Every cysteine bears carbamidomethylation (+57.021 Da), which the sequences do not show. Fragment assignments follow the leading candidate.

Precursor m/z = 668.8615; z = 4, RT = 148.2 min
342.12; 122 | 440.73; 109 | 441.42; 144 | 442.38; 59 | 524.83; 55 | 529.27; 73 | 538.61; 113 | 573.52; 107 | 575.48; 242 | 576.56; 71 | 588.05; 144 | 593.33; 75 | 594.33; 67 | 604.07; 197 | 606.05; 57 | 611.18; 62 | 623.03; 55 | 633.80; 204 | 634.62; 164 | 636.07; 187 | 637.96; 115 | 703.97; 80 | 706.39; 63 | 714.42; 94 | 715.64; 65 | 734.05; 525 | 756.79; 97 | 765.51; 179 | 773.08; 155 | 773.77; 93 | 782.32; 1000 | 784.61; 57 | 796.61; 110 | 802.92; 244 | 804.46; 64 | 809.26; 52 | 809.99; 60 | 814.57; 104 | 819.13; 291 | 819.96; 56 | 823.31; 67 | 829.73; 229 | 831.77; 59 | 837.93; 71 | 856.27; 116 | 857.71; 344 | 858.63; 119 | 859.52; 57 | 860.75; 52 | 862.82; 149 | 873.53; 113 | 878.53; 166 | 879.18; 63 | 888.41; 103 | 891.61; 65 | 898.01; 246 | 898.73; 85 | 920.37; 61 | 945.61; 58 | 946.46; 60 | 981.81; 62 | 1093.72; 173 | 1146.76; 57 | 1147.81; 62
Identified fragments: 782.32 is b17-H2O++, 734.05 is y13++, 819.13 is y15++, 898.01 is y17++, 575.48 is y16+++, 604.07 is b13++, 765.51 is b8, 1093.72 is b12, 878.53 is b9, 862.82 is y16++, 703.97 is b15++
Call: APVPASELLASGILSSSQFEQLKDGK [probable, 90%]
Elemental formula: C118H194N30O40
Monoisotopic mass: 2671.4069 Da
Explained intensity: 38%
Bond coverage: 7 of 25
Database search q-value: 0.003
Species: Bos taurus
Stretches of unproven order: A1-L8, L14-S15, S16-K26

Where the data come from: The sample was sourced from Bos taurus. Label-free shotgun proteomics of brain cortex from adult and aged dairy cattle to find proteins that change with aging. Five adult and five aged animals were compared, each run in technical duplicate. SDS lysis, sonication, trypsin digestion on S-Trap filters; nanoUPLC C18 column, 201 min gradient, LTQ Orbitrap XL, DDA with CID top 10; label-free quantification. Sample conditions: material: brain cortex; health: healthy; treatment: adult (7-12 years). Protease used: trypsin. Fragmentation was done with CID. Expect fragment mass errors of up to 0.5 m/z.